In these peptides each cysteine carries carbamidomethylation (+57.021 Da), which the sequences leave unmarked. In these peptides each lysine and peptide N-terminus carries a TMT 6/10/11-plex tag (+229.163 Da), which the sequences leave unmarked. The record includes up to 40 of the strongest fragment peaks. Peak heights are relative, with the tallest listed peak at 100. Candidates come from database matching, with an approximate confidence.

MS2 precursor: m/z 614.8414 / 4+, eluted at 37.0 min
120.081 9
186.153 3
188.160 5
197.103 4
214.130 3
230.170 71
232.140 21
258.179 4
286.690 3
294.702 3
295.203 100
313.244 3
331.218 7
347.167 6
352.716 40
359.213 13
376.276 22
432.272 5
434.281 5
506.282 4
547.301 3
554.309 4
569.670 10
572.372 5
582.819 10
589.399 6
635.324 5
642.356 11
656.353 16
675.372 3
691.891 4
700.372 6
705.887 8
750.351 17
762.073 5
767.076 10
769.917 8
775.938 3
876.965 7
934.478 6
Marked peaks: 295.203 [y3^2], 230.170 [cleaved tag], 352.716 [y4^2], 376.276 [y1], 750.351 [b4], 656.353 [b7^2], 359.213 [b1], 582.819 [b6^2], 569.670 [y11^3], 120.081 [immonium F], 769.917 [b9^2], 705.887 [b8^2], 876.965 [b11^2], 331.218 [a1], 934.478 [b12^2], 589.399 [y3], 635.324 [b3], 572.372 [y3-NH3], 506.282 [b2], 258.179 [y2-NH3^2], 554.309 [b5^2], 214.130 [int. GR], 286.690 [y3-NH3^2], 675.372 [y10^2]
Peptide matches: {"EFEDKGFVQVDDGRK": "near certain, 99%"}
Modified residues: only the fixed ones | Monoisotopic mass: 2455.3316 Da | Share of listed intensity explained: 80% | Cleavages seen: 12 of 14 | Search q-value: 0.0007 | From protein: Arginine--tRNA ligase, cytoplasmic (Rars1, Q9D0I9) | Protein positions: 348-362

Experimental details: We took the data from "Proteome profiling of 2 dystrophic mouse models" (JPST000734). The sample is from Mus musculus. Proteome profiling of tibialis anterior muscle from wild-type C57BL/6 mice and two dystrophin-deficient Duchenne muscular dystrophy models (mdx and mdx52) at three ages, with three mice per group. Each age was analysed as one TMT10 set containing all three genotypes, then fractionated by peptide isoelectric focusing. Protein cleavage by trypsin. Acquired on Q Exactive with HCD.